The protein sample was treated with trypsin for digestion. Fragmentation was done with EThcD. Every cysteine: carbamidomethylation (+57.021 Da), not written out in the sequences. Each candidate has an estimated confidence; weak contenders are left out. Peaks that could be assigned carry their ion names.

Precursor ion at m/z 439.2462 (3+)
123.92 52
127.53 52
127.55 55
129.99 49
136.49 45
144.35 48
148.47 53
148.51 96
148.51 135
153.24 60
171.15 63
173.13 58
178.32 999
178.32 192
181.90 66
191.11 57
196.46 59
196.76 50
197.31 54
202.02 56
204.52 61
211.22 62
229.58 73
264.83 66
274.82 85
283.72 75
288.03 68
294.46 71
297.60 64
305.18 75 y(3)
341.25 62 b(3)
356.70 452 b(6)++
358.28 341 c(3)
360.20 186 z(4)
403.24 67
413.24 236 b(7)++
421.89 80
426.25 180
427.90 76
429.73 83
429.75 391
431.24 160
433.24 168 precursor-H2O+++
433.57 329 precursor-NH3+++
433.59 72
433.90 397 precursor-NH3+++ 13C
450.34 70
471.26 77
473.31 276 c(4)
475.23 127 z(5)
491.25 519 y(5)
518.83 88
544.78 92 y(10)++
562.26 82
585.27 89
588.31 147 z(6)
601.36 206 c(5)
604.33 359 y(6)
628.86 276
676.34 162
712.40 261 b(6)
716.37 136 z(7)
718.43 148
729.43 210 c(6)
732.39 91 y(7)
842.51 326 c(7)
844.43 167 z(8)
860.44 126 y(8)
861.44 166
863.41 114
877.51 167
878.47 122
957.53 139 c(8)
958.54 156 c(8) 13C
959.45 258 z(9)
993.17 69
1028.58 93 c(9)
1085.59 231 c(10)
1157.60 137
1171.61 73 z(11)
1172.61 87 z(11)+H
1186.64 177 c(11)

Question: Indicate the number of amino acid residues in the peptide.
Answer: The peptide is 12 residues long.

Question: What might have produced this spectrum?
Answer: KVIDQQLDAGTK (confident, 99%)

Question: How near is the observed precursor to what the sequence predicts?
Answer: Calculated m/z 439.2454 implies an error of +1.9 ppm.

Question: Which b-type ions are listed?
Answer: b3, b6 and b7.